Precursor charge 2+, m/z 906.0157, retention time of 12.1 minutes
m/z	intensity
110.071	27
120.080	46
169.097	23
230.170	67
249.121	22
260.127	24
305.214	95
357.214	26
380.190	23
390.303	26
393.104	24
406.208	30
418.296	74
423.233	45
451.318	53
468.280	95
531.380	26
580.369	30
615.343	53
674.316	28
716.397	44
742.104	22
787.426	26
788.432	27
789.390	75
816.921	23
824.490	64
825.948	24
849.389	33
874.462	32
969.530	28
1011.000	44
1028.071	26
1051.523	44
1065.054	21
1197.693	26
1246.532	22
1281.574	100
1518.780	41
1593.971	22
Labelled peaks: 451.32 -> y1 +K(+304.21); 580.37 -> y2 +E; 824.49 -> y4 +PF; 468.28 -> b1 +(+304.21)-Y; 615.34 -> b2 +F; 716.40 -> b3 +T; 787.43 -> b4 +A; 874.46 -> b5 +S; 969.53 -> b6-H2O; 120.08 -> immonium F; 305.21 -> tag ion
Best hit: (+304.21)-YFTASLPFEK(+304.21) - confident
Modifications: a TMTpro tag on the N-terminus and a TMTpro tag on K10
Elemental formula: C75[13C]14H133N13[15N]4O22
Calculated monoisotopic mass: 1810.0162 Da
Matched intensity: 36%
Source protein: Integrin alpha-X (ITGAX, P20702)
Position in protein: 760-769
Neutral mass: 1810.017 Da
Residues the ladder does not order: P7-F8

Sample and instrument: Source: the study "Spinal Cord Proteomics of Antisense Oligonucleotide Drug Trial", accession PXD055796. Organism: Homo sapiens. The sample: run type: fraction series; material: spinal cord tissue; extract: high-pH reversed-phase peptide fraction; fraction: 25. The digest was prepared with trypsin. The peptide ions were fragmented by HCD; the mass spectrometer was Orbitrap Astral.